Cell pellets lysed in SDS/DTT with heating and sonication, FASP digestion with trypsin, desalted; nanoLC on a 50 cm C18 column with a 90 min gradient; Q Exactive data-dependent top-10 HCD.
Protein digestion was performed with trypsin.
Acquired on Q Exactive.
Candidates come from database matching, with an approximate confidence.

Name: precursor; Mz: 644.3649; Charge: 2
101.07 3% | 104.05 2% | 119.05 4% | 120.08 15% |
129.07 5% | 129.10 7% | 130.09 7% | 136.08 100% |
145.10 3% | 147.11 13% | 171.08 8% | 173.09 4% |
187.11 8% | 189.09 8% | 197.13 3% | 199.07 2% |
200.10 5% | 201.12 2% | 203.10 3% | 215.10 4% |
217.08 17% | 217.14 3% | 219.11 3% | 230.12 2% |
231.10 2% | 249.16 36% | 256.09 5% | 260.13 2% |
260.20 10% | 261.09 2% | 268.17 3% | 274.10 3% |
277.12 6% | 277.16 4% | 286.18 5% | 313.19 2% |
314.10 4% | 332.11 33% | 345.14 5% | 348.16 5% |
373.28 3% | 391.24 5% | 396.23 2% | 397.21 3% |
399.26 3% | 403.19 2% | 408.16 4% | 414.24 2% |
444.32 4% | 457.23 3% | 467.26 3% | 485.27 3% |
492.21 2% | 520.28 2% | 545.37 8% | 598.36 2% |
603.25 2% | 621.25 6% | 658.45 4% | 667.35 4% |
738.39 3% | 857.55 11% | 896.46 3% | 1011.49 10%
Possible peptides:
1. TDDVAQITALLK (firm)
Modified residues: none | Elemental formula: C56H98N14O20 | Error: +5.5 ppm | Bonds covered: 9 of 11 | Observed mass: 1286.715 Da
Assignments:
* 101.07 = Imm-Q
* 129.10 = y1-H2O
* 130.09 = y1-NH3
* 147.11 = y1
* 189.09 = a2
* 199.07 = b2-H2O
* 217.08 = b2
* 260.20 = y2
* 268.17 = int ITA-H2O
* 286.18 = int ITA
* 313.19 = int AQI
* 314.10 = b3-H2O
* 332.11 = b3
* 373.28 = y3
* 399.26 = int ITAL
* 414.24 = int AQIT
* 444.32 = y4
* 545.37 = y5
* 658.45 = y6
* 857.55 = y8